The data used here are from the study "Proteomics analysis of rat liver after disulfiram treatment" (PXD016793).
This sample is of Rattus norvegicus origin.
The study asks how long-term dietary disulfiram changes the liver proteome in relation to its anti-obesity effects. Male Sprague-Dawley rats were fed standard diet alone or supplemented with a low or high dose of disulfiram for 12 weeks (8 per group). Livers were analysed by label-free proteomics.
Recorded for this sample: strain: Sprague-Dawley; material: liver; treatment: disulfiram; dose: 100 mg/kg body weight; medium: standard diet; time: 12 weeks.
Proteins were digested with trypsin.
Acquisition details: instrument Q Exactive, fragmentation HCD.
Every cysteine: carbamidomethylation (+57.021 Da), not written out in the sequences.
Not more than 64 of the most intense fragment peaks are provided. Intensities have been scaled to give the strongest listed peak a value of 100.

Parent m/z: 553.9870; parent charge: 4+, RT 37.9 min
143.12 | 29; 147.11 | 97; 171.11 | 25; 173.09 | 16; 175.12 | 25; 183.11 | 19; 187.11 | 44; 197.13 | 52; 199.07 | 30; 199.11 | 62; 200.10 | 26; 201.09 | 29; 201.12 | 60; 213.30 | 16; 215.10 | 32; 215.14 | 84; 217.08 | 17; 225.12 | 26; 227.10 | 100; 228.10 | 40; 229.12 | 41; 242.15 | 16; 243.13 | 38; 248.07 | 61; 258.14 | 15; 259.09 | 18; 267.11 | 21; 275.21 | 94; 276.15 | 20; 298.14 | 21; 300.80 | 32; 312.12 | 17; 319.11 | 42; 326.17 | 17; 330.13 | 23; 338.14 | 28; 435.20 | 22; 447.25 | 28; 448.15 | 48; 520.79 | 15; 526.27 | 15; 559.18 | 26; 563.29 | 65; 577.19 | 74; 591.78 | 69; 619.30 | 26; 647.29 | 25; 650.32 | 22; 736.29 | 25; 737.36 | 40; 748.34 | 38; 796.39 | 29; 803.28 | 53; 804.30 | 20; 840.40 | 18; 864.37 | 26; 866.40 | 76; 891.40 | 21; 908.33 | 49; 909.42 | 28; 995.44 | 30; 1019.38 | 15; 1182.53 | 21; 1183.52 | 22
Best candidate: SCAEEPEVEPEAHEGDGDKK
Conf.: 0.99
Could also be: nothing close
Molecular formula: C89H137N25O39S; Monoisotopic mass: 2211.9226 Da; Share of listed intensity explained: 36%; Bonds covered: 11 of 19; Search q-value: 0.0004; Protein's organism: Rattus norvegicus; Measured neutral mass: 2211.919 Da; Order not fixed by the main ion series: S1-C2, P6-E7, V8-E9, P10-H13, G15-D16, G17-D18
Ions assigned: 147.11: y1, 187.11: y3-NH3++, 248.07: b2, 275.21: y2, 298.14: int PEA, 312.12: int AEE-H2O, 319.11: b3, 326.17: int PEV, 330.13: int AEE, 447.25: y4, 448.15: b4, 559.18: b5-H2O, 577.19: b5, 591.78: y11++, 619.30: y6, 647.29: y12-H2O++, 748.34: y7, 803.28: b7, 1182.53: y11